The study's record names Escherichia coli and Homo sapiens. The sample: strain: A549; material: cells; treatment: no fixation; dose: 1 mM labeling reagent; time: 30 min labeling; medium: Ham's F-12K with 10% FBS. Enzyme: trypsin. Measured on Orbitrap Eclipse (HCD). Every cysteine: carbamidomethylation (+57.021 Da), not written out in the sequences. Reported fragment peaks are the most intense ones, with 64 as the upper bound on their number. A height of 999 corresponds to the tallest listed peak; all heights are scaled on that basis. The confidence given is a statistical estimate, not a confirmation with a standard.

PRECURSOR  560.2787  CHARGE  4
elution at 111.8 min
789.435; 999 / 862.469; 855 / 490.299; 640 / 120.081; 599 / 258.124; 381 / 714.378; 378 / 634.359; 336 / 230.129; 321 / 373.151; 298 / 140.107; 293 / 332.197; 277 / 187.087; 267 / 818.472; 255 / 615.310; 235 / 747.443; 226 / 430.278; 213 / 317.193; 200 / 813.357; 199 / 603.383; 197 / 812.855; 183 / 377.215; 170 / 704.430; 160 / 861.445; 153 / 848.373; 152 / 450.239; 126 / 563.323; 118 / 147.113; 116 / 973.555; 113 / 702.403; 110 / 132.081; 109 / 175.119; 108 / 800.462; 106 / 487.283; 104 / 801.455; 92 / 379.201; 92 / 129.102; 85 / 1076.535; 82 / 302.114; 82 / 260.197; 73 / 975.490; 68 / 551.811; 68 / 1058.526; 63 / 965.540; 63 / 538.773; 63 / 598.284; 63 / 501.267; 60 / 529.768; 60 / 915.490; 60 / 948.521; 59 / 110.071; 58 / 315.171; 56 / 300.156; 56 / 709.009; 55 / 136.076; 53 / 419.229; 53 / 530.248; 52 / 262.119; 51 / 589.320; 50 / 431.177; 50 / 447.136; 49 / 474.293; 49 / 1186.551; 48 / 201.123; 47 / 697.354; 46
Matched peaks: 110.071 [H immonium] | 120.081 [F immonium] | 136.076 [Y immonium] | 175.119 [y1] | 317.193 [y3] | 430.278 [y4] | 709.009 [y19^3] | 812.855 [b14^2] | 813.357 [b14^2 isotope] | 848.373 [b15^2] | 915.490 [y9] | 1186.551 [b10]
Top candidate: LFDRGDFYTAHGEDALLAAR
Confidence: strong, 90%
PTMs: none
Monoisotopic mass: 2237.0865 Da
Precursor mass error: -0.4 ppm
Intensity explained: 18%
Backbone bonds with an ion: 8 of 19
Organism: Homo sapiens
Precursor neutral mass: 2237.086 Da
Order taken from the database: F2-A10, G12-D14
Looks chimeric with: KGTDVNVFNTILTTR (3+, m/z 560.31): 377.215 [y3] | 490.299 [y4] | 501.267 [b5] | 603.383 [y5] | 615.310 [b6] | 704.430 [y6] | 714.378 [b7] | 818.472 [y7] | 861.445 [b8] | 965.540 [y8] | 975.490 [b9] | 1076.535 [b10]